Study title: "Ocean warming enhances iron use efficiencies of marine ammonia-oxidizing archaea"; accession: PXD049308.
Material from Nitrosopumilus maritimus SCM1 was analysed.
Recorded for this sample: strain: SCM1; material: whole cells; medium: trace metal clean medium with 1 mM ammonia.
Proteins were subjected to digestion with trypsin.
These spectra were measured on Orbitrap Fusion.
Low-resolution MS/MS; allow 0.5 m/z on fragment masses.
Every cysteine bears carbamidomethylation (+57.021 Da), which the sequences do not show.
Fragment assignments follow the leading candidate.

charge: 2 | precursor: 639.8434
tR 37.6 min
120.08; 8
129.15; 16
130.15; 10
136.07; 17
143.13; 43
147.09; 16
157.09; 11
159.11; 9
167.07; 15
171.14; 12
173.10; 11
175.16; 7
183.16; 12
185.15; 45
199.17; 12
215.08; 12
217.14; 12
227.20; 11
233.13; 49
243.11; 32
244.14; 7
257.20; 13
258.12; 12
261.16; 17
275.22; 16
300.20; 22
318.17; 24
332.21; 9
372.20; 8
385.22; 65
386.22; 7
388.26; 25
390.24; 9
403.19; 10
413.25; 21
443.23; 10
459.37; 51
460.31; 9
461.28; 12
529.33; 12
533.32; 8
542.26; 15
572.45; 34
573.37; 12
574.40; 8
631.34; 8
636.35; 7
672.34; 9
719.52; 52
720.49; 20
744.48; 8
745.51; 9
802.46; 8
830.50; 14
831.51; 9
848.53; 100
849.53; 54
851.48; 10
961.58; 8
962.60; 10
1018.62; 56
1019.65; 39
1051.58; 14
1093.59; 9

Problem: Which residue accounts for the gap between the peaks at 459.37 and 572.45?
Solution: Measured gap 113.08 versus residue mass 113.08: a match to leucine or isoleucine (L/I).

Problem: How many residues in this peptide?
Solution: 11 residues.

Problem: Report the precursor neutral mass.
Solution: With 1.00728 as the proton mass, (m/z − 1.00728) × 2 = 1277.672 Da.

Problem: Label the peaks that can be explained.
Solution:
147.09  y1
275.22  y2
388.26  y3
459.37  y4
572.45  y5
719.52  y6
848.53  y7
961.58  y8
1018.62  y9
261.16  b2
318.17  b3
129.15  y1-18
257.20  y2-18
830.50  y7-18
243.11  b2-18
300.20  b3-18
413.25  b4-18
542.26  b5-18
802.46  b7-18
233.13  a2
403.19  a4
120.08  immonium F
460.31  y4 13C
573.37  y5 13C
720.49  y6 13C
849.53  y7 13C
1019.65  y9 13C

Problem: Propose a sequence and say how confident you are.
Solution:
- EMGIEFIALQK, probability 99%

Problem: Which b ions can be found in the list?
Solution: b2 and b3.

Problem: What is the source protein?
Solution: Ribose-phosphate pyrophosphokinase (Nmar_1774, A9A3X0), residues 182 to 192.